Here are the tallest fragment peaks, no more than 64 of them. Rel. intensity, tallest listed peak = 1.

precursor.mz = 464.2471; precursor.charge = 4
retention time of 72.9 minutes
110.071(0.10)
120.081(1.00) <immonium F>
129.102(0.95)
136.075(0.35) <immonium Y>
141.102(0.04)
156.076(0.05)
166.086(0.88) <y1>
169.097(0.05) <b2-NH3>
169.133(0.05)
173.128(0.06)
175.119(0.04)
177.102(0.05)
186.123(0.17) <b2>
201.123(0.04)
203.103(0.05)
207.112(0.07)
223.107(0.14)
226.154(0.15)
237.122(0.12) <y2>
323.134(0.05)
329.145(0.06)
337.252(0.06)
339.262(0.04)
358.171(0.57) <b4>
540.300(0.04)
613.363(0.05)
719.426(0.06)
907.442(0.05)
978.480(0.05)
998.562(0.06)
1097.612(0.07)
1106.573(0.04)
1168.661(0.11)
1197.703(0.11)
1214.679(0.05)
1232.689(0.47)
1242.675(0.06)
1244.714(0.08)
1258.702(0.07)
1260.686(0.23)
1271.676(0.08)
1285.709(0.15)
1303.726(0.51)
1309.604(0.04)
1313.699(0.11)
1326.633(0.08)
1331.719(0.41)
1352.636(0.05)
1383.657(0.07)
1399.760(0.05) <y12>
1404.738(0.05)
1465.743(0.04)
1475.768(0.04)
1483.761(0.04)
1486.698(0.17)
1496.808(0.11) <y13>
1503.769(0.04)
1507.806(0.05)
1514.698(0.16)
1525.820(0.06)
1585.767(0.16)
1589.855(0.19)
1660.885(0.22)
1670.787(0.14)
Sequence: GKGDPKKPRGKMSSYAF (very likely, 90%)
Mods: none | Formula: C82H132N24O23S | Precursor mass error: -1.3 ppm | Intensity explained: 34% | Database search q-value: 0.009 | Taxon: Mus musculus | Measured neutral mass: 1852.959 Da | Order not shown by the fragments: G1-K2, G3-D4, K6-Y15

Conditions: The sample was taken from Mus musculus. The peptides went into the measurement without being digested by a protease. These spectra were measured on Q Exactive.